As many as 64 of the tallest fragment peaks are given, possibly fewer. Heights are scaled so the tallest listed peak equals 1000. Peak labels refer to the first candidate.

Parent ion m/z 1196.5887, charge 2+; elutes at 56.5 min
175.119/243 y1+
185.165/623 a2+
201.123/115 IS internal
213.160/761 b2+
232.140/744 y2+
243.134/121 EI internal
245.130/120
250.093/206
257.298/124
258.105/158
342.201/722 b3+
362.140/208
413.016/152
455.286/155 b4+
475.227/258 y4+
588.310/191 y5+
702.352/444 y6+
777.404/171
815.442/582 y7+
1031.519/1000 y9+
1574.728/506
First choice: LVEIYNSGDEQISELNIQDGR, probability 99%
Mods: none | Elemental formula: C101H162N28O39 | Monoisotopic mass: 2391.1554 Da | Precursor error: +3.1 ppm | Share of listed intensity explained: 78% | Backbone bonds with an ion: 10 of 20 | Precursor neutral mass: 2391.163 Da | Order not fixed by the main ion series: L1-V2, Y5-I12, S13-E14, Q18-D19

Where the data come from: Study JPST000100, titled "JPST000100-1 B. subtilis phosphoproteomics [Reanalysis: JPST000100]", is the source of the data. Source organism: Bacillus subtilis. Digestion enzyme: trypsin. The measurements were made on TripleTOF 5600.